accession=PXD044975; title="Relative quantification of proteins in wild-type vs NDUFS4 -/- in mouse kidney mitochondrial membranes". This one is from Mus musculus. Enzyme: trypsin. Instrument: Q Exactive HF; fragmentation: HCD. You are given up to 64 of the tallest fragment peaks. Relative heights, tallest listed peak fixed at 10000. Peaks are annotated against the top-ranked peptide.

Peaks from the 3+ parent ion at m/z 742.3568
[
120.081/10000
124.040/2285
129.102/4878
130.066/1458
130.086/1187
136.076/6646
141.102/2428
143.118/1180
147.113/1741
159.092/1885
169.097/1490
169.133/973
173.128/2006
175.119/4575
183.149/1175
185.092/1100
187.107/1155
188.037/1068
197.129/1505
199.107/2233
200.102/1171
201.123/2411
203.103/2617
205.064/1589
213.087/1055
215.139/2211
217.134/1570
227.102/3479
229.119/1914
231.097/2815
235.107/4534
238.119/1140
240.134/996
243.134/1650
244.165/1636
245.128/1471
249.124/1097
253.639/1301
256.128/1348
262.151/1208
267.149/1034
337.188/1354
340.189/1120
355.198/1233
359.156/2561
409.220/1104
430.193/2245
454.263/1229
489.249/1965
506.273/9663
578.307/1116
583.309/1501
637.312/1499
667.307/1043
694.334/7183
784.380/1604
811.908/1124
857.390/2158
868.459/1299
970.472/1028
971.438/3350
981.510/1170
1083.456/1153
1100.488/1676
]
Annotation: immonium F 120.081; immonium Y 136.076; internal AP-CO 141.102; internal AP 169.097; y1 175.119; internal SV 187.107; internal QA 200.102; internal VE-CO 201.123; a2 203.103; b2-H2O 213.087; internal EL-CO 215.139; internal VE 229.119; b2 231.097; internal FS 235.107; internal PAS-H2O 238.119; internal APA 240.134; internal EL 243.134; y2-NH3 245.128; y4²⁺ 253.639; internal PAS 256.128; y2 262.151; internal PASV 355.198; b3 359.156; y3 409.220; b4 430.193; internal PASVV 454.263; y4-NH3 489.249; y4 506.273; internal PASVVE 583.309; y5 637.312; b7-H2O 667.307; y6 694.334; b8 784.380; y7 857.390; y8 971.438; y9-NH3 1083.456; y9 1100.488
Leading candidate: TEQAPASVVELENYGMPFSR - 99%
Modifications: none
Precursor error: +0.7 ppm
Explained intensity: 69%
Backbone bonds with an ion: 13 of 19
Protein match: Succinate dehydrogenase [ubiquinone] flavoprotein subunit, mitochondrial (Sdha, Q8K2B3)
Residues: 143-162
Protein's organism: Mus musculus
Peptide ends: one end was not made by the enzyme